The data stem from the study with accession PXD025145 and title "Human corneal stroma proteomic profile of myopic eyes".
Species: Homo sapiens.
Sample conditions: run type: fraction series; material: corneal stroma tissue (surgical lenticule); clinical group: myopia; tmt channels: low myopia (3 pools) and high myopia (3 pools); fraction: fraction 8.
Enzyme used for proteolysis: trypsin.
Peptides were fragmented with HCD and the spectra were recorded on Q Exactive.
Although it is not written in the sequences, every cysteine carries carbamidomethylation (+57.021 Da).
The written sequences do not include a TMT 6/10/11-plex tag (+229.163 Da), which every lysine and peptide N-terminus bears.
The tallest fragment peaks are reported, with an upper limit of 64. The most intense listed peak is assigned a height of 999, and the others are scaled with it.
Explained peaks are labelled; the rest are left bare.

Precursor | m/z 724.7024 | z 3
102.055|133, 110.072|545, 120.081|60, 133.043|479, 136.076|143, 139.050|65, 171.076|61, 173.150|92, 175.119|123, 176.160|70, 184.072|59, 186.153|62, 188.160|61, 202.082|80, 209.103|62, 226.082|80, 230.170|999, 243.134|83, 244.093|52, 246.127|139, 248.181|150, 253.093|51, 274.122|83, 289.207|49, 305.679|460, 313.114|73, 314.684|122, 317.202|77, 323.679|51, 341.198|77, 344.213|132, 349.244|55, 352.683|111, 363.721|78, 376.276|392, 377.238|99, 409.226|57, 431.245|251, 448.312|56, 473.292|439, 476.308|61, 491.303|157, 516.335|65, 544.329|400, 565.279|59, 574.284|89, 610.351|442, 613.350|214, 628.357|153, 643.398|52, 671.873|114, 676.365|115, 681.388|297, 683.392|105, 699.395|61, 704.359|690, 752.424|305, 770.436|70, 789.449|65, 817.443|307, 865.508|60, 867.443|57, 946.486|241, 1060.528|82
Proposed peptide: unknown
Measured neutral mass: 2171.085 Da